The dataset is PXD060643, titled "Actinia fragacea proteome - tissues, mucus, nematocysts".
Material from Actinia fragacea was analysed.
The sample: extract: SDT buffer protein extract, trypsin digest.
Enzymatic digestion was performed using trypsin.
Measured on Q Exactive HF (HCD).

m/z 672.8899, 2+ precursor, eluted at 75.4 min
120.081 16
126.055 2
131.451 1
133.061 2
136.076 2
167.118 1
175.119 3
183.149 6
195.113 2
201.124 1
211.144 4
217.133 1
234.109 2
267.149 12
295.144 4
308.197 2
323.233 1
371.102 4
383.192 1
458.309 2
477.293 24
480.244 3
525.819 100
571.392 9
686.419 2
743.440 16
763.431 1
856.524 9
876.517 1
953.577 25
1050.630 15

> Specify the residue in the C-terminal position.
Arginine [R].

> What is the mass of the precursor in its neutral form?
Multiplying (m/z − 1.00728) by 2 gives a neutral mass of 1343.765 Da.

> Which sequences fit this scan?
FFPPIGDLGILR, 99%

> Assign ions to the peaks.
| m/z | ion |
|---|---|
| 175.119 | y1 +R |
| 458.309 | y4 +GIL |
| 571.392 | y5 +L |
| 686.419 | y6 +D |
| 743.440 | y7 +G |
| 856.524 | y8 +I |
| 953.577 | y9 +P |
| 477.293 | y9^2 |
| 1050.630 | y10 +P |
| 525.819 | y10^2 |
| 295.144 | b2 +FF |
| 267.149 | a2 |
| 167.118 | int(PP-CO) |
| 183.149 | int(PI-CO) |
| 195.113 | int(PP) |
| 211.144 | int(PI) |
| 308.197 | int(PPI) |
| 383.192 | int(PIGD) |
| 480.244 | int(PPIGD) |
| 120.081 | Imm-F |